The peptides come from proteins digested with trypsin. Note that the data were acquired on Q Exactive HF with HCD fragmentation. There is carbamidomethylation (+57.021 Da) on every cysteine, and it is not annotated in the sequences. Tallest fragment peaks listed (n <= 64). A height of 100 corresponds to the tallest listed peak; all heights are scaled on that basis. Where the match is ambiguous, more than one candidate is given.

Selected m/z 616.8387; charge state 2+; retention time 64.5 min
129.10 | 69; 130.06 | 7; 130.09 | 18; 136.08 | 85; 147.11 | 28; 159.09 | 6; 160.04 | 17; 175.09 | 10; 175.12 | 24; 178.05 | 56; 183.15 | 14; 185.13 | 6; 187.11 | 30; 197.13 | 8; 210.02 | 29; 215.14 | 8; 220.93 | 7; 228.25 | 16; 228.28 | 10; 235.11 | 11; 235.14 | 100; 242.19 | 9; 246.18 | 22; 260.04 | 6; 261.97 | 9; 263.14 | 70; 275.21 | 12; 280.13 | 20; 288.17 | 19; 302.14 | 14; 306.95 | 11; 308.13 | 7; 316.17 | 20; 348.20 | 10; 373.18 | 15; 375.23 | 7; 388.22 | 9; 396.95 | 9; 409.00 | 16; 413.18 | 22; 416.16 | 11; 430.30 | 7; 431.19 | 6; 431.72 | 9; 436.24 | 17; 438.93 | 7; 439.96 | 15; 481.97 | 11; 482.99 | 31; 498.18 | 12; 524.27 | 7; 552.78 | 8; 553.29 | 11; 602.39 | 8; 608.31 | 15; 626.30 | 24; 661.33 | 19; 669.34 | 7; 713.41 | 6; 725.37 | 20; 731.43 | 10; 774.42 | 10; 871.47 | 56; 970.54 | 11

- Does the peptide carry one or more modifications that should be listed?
  Yes, list deamidation on N8.

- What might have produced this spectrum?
  1) YVVPIHYN(+0.98)VK (0.95)

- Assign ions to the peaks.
  147.11: y(1), 246.18: y(2), 524.27: y(4), 661.33: y(5), 774.42: y(6), 871.47: y(7), 436.24: y(7) 2+, 970.54: y(8), 263.14: b(2), 129.10: y(1)-H2O, 130.09: y(1)-NH3, 235.14: a(2), 348.20: internal PIH, 416.16: internal HYN(+0.98), 725.37: internal PIHYN(+0.98)V, 136.08: immonium Y

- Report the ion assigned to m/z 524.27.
  Peak m/z 524.27 -> y(4): the last 4 residues (YNVK), charge 1+.

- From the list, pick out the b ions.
  b2.

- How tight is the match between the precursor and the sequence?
  Theoretical m/z 616.8373; mass error +2.2 ppm.

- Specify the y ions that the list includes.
  y1, y2, y4, y5, y6, y7 and y8.